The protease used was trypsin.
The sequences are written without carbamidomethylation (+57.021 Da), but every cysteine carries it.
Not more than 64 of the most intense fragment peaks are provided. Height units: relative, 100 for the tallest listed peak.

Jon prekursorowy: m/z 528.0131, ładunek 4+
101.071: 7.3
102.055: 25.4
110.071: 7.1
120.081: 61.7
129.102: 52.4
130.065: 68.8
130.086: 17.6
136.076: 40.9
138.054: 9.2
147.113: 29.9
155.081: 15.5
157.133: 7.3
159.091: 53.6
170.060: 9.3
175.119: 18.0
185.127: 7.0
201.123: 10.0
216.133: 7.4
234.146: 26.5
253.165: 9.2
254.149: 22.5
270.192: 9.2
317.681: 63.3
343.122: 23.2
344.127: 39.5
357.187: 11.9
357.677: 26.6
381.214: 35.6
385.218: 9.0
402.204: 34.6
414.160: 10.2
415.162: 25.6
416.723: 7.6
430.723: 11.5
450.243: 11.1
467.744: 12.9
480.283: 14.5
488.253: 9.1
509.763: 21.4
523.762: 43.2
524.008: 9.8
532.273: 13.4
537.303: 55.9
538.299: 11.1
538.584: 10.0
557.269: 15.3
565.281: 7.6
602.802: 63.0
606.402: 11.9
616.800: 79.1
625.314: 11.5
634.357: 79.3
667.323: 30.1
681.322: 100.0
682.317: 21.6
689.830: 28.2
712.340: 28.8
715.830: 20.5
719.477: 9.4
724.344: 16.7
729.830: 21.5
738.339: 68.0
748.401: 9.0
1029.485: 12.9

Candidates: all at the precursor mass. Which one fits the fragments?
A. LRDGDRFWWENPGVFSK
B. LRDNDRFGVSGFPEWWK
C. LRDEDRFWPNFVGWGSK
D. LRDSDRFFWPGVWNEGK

Selected: A, LRDGDRFWWENPGVFSK. Count of matched b and y ions: 17 for A, 3 for B, 4 for C and 3 for D.

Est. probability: 0.99
Peaks accounted for: {"102.055": "E immonium", "120.081": "F immonium", "129.102": "y1-H2O", "130.086": "y1-NH3", "147.113": "y1", "155.081": "int. PG", "159.091": "W immonium", "216.133": "y2-H2O", "234.146": "y2", "253.165": "b2-NH3", "254.149": "int. PGV", "270.192": "b2", "317.681": "y6++", "357.187": "b6++", "381.214": "y3", "385.218": "b3", "430.723": "b7++", "480.283": "y4", "488.253": "int. PGVFS", "523.762": "b8++", "537.303": "y5", "557.269": "b5", "616.800": "b9++", "634.357": "y6", "681.322": "b10++", "689.830": "y11-H2O++", "729.830": "b11-NH3++", "738.339": "b11++", "748.401": "y7", "1029.485": "b8-NH3"}